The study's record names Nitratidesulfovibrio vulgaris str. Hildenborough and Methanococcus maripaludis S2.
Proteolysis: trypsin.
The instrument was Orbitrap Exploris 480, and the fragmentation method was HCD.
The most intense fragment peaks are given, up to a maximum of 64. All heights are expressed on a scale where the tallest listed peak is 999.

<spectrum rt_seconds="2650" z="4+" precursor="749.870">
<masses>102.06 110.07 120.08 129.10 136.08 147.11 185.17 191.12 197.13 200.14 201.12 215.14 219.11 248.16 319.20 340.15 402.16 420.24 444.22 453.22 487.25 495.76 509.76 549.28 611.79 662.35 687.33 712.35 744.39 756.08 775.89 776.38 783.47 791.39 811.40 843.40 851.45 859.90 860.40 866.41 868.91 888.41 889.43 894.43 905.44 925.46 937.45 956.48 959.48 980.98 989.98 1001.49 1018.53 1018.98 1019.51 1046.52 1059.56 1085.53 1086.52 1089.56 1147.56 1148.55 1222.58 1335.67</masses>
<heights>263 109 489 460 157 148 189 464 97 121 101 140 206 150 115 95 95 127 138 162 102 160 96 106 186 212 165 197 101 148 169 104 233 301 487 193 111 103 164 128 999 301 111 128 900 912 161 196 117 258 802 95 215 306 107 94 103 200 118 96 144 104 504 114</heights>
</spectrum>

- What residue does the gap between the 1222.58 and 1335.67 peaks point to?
  The residue mass of leucine or isoleucine (L/I) is 113.08, which matches the gap of 113.09.

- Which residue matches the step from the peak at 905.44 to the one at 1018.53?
  The gap equals 113.09 and corresponds to leucine or isoleucine (L/I), which has a residue mass of 113.08.

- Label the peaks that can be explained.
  {"y1": 147.11, "y2": 248.16, "y3": 319.20, "y4": 420.24, "y5": 549.28, "y6": 712.35, "y7": 843.40, "y8": 956.48, "y9": 1085.53, "y10": 1222.58, "y10++": 611.79, "y11": 1335.67, "y13++": 775.89, "y14++": 811.40, "y15++": 868.91, "y16++": 925.46, "y17++": 989.98, "y18++": 1046.52, "b2": 219.11, "b6": 662.35, "b7": 791.39, "b8": 905.44, "b8++": 453.22, "b9": 1018.53, "b9++": 509.76, "b10": 1147.56, "y1-H2O": 129.10, "y15-H2O++": 859.90, "y15-NH3++": 860.40, "y17-H2O++": 980.98, "b8-NH3": 888.41, "b8-H2O++": 444.22, "b9-NH3": 1001.49, "a2": 191.12, "int. TI-H2O": 197.13, "int. TI": 215.14, "int. DANT": 402.16, "immonium E": 102.06, "immonium H": 110.07, "immonium F": 120.08, "immonium Y": 136.08}

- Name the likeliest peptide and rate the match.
  AFSKEVENIEIDANTIHELMYETATK - almost certain

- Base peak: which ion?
  m/z 868.91 represents y15++, namely the last 15 residues (DANTIHELMYETATK), charge 2+.

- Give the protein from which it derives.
  Lysine--tRNA ligase (lysS, P0CW67, Methanococcus maripaludis), residues 463 to 488.